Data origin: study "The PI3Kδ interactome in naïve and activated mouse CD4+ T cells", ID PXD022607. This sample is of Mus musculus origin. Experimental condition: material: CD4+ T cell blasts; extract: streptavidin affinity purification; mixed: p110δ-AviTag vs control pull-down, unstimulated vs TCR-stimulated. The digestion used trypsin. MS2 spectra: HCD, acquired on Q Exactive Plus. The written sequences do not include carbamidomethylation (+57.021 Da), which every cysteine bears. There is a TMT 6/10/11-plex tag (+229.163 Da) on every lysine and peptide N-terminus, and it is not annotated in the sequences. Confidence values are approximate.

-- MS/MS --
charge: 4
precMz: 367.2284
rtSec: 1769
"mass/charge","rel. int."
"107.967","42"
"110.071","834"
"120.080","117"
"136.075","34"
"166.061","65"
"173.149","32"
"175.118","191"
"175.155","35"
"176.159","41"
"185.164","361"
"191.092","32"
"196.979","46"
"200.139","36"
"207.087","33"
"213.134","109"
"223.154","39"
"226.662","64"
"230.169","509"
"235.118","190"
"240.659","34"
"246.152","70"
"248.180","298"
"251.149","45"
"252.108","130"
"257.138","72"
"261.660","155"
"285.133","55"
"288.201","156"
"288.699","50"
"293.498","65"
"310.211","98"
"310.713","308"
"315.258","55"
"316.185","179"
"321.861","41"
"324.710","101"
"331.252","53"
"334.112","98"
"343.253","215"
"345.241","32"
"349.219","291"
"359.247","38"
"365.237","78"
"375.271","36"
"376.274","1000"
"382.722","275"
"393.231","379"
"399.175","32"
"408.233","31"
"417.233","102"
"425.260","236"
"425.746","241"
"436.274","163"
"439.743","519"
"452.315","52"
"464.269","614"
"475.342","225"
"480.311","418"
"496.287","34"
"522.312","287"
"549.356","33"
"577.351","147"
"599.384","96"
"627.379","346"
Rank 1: LHFHNLVK
Chance of being right: 99%
Mods: only the fixed ones; Chemical formula: C64[13C]8H114N16[15N]2O14; Calculated monoisotopic mass: 1464.8971 Da; Source protein: Nucleolar protein 56 (Nop56, Q9D6Z1); Taxon: Mus musculus; Order not fixed by the main ion series: none
Identified fragments: 110.07 (immonium H), 120.08 (immonium F), 230.17 (intact tag), 240.66 (b2^2), 252.11 (internal-HN), 257.14 (internal-HF-CO), 285.13 (internal-HF), 293.50 (b5^3), 315.26 (a1), 343.25 (b1), 359.25 (y1-NH3), 376.27 (y1), 382.72 (b4^2), 399.18 (internal-FHN), 439.74 (b5^2), 452.32 (a2), 475.34 (y2), 480.31 (b2), 496.29 (b6^2), 599.38 (a3), 627.38 (b3)